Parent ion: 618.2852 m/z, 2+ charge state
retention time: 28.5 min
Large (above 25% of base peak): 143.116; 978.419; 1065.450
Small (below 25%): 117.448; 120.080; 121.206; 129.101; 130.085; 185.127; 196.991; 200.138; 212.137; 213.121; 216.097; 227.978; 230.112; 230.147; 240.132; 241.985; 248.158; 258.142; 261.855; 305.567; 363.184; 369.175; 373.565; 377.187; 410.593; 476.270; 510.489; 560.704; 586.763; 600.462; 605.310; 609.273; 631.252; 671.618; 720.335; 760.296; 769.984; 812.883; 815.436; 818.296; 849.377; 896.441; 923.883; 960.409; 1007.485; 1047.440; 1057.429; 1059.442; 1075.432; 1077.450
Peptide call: (cam)-ISEEDELDTK (favoured, 65%)
Measured neutral mass: 1234.556 Da
Annotated peaks:
- 129.101: y1-H2O
- 130.085: y1-NH3
- 143.116: a1
- 230.147: a2
- 240.132: b2-H2O
- 248.158: y2
- 258.142: b2
- 363.184: y3
- 369.175: b3-H2O
- 476.270: y4
- 605.310: y5
- 609.273: precursor-H2O^2+
- 631.252: b5
- 720.335: y6
- 760.296: b6
- 849.377: y7
- 960.409: y8-H2O
- 978.419: y8
- 1047.440: y9-H2O
- 1065.450: y9

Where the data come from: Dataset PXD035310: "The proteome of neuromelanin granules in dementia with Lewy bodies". The sample was taken from Homo sapiens. Protein cleavage by trypsin. Acquisition: HCD on Orbitrap Fusion Lumos.